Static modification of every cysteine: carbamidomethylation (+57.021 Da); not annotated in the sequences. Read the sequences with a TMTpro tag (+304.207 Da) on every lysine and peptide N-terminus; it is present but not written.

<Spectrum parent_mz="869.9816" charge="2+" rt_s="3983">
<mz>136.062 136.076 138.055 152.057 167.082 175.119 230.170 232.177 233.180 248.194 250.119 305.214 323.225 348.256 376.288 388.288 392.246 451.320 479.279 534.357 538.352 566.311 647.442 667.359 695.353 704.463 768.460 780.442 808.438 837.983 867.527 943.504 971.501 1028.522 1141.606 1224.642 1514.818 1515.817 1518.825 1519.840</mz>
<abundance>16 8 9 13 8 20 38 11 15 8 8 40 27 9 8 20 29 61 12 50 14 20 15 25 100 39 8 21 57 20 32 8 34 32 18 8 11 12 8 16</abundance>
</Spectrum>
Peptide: SSSEIYGLM(ox)K, 99%
Elemental formula: C64[13C]14H129N13[15N]4O24S | Explained intensity: 70% | Cleavages seen: 9 of 9 | Observed mass: 1737.949 Da
Assignments: Y immonium at 136.076; intact tag at 305.214; b1+ at 392.246; y1+ at 451.320; b2+ at 479.279; y2-CH4SO+ at 534.357; b3+ at 566.311; y3-CH4SO+ at 647.442; a4+ at 667.359; b4+ at 695.353; y4-CH4SO+ at 704.463; y4+ at 768.460; a5+ at 780.442; b5+ at 808.438; parent-CH4SO++ at 837.983; y5-CH4SO+ at 867.527; a6+ at 943.504; b6+ at 971.501; b7+ at 1028.522; b8+ at 1141.606; b9-CH4SO+ at 1224.642

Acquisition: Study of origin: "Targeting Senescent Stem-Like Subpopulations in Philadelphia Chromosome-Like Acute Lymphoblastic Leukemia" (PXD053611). Sampled organism(s): Mus musculus. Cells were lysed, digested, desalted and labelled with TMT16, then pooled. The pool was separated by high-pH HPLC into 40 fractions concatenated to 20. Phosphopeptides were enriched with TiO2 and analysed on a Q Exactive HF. Recorded for this sample: run type: fraction series; material: leukemia cells from xenograft; health: CRLF2-rearranged Ph-like B-cell acute lymphoblastic leukemia; treatment: ruxolitinib in vivo; extract: TiO2 phosphopeptide enrichment; mixed channels: ruxolitinib 0, 3, 7, 28, 56 days in two xenograft models; fraction: 20. The protein sample was treated with trypsin for digestion. Tandem mass spectra were obtained on Q Exactive HF by means of HCD fragmentation.